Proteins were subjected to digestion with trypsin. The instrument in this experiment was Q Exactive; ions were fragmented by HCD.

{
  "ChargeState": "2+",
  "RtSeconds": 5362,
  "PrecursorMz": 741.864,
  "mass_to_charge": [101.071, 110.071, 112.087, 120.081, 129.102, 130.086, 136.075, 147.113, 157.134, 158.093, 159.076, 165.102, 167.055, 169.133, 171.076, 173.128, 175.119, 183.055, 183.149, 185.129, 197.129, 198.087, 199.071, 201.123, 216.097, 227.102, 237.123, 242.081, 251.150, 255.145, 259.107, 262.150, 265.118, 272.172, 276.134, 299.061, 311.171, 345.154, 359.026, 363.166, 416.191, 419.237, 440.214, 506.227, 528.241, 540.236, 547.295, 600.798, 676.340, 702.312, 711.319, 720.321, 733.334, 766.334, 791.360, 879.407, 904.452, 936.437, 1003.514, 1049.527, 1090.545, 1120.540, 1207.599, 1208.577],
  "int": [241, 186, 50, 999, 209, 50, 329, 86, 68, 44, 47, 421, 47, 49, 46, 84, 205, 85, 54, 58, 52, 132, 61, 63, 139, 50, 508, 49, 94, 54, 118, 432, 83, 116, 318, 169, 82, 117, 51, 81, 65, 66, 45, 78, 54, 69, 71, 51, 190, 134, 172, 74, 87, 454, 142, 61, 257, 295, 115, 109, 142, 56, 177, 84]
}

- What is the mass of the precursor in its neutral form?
  The neutral mass is 1481.713 Da, from (m/z − 1.00728) × 2.

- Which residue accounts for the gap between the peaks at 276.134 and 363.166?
  Gap 87.032: serine (S), residue mass 87.032.

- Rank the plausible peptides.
  FQSALGLPEYDSR
Confidence: confident

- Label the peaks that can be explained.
  175.119 is y(1) | 262.150 is y(2) | 540.236 is y(4) | 766.334 is y(6) | 440.214 is y(7)(2+) | 936.437 is y(8) | 1049.527 is y(9) | 1207.599 is y(11) | 276.134 is b(2) | 363.166 is b(3) | 158.093 is y(1)-NH3 | 259.107 is b(2)-NH3 | 345.154 is b(3)-H2O | 416.191 is b(4)-H2O | 157.134 is internal AL-CO | 159.076 is internal SA | 185.129 is internal AL | 198.087 is internal QS-H2O | 216.097 is internal QS | 227.102 is internal PE | 101.071 is immonium Q | 112.087 is immonium R-NH3 | 120.081 is immonium F | 136.075 is immonium Y

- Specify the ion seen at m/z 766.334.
  For m/z 766.334, the assignment is y(6): the last 6 residues (PEYDSR), charge 1+.